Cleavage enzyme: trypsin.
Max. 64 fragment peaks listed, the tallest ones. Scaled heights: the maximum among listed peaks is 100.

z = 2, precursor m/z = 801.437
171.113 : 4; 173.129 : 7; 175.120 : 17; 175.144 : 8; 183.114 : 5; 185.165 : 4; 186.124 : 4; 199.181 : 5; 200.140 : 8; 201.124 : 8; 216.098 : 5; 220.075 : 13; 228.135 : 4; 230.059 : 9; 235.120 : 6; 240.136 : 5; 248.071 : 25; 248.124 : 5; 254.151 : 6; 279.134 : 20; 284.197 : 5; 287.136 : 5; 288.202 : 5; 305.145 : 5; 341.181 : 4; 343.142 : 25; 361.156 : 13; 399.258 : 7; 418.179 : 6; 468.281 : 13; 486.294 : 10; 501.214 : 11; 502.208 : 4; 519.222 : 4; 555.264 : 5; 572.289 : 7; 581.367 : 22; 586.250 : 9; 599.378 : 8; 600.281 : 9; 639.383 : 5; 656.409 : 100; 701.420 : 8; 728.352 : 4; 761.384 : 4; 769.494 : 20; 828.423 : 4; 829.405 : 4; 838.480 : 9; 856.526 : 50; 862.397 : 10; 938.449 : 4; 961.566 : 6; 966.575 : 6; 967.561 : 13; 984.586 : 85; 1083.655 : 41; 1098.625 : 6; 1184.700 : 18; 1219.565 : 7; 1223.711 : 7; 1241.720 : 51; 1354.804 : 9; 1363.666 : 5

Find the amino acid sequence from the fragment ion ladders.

Neutral mass 1600.859 Da (precursor m/z 801.437, 2+).

y ladder, read from the C-terminal end, beginning with water plus a proton (19.018):
y1 175.120: +156.102 = R
y2 288.202: +113.082 = L/I
y? 656.409: +368.207 = residues not identified by this step
y? 769.494: +113.085 = L/I
y? 856.526: +87.032 = S
y? 984.586: +128.060 = Q
y? 1083.655: +99.069 = V
y? 1184.700: +101.045 = T
y? 1241.720: +57.020 = G
y? 1354.804: +113.084 = L/I
MH+ minus the last y ion: 247.06 = maybe C(+57.02) + S; order not shown

From a start of one proton (1.007), the b ions read from the N-terminal end:
b2 248.071: +247.064 = maybe C(+57.02) + S; order not shown
b3 361.156: +113.085 = L/I
b4 418.179: +57.023 = G
b5 519.222: +101.043 = T

Reading, N- to C-terminus: <gap 247.064>LGTVQSL<gap 368.207>LR (unresolved stretches are given as masses). Read L as L or I.

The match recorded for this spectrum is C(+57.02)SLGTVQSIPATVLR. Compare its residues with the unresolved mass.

247.064 Da is C(+57.02)S, whose residues add up to 247.063.
368.207 Da is PATV, whose residues add up to 368.206.
Whole peptide: calculated 1600.861 Da, measured 1600.859.

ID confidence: confident
Peak assignments: 656.409 -> y6, 984.586 -> y9, 1241.720 -> y12, 856.526 -> y8, 1083.655 -> y10, 343.142 -> b3-H2O, 248.071 -> b2, 769.494 -> y7, 1184.700 -> y11, 175.120 -> y1, 220.075 -> a2, 967.561 -> y9-NH3, 361.156 -> b3, 501.214 -> b5-H2O, 230.059 -> b2-H2O, 600.281 -> b6-H2O, 1354.804 -> y13, 201.124 -> SL internal, 200.140 -> VQ-CO internal, 173.129 -> SL-CO internal, 1223.711 -> y12-H2O, 418.179 -> b4, 966.575 -> y9-H2O, 639.383 -> y6-NH3, 183.114 -> SL-H2O internal, 216.098 -> QS internal, 288.202 -> y2, 171.113 -> LG internal, 228.135 -> VQ internal, 519.222 -> b5